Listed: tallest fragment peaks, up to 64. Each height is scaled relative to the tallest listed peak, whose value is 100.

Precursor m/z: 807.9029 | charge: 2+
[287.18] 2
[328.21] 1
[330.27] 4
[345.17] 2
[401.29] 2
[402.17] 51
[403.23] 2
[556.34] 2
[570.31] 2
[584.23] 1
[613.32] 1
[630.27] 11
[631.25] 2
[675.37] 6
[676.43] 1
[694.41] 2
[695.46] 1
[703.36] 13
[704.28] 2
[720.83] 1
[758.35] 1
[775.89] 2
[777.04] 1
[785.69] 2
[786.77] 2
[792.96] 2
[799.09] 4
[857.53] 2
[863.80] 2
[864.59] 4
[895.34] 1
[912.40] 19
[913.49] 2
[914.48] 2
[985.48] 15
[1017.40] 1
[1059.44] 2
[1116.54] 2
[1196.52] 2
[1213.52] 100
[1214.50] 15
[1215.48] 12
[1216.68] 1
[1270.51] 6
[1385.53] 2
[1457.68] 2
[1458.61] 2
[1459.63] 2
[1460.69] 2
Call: [TMT6plex]-GDPGFPGQPGMP[Oxidation]GR (confidence 80%) or [TMT6plex]-GDPGFPGQPGM[Oxidation]PGR (confidence 20%)
Too few site-determining ions to place the modification firmly.
From protein: Collagen alpha-1(IV) chain (Col4a1, P02463)
Residues: 544-557
Species: Mus musculus
Precursor neutral mass: 1613.791 Da
Ions assigned, assuming the first: 345.17 (y_3), 402.17 (b_2), 403.23 (b_2 M+1), 630.27 (y_6), 631.25 (y_6 M+1), 675.37 (a_5), 703.36 (b_5), 704.28 (b_5 M+1), 799.09 (p-H2O++), 912.40 (y_9), 913.49 (y_9 M+1), 985.48 (b_8), 1213.52 (y_12), 1214.50 (y_12 M+1), 1270.51 (b_11)

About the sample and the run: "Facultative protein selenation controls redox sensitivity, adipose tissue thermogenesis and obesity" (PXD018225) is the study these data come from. Species of origin: Mus musculus. Proteins were proteolysed with trypsin. Recorded with CID fragmentation (instrument: LTQ Orbitrap Velos). Fragments were measured at unit resolution, so match them within 0.5 m/z.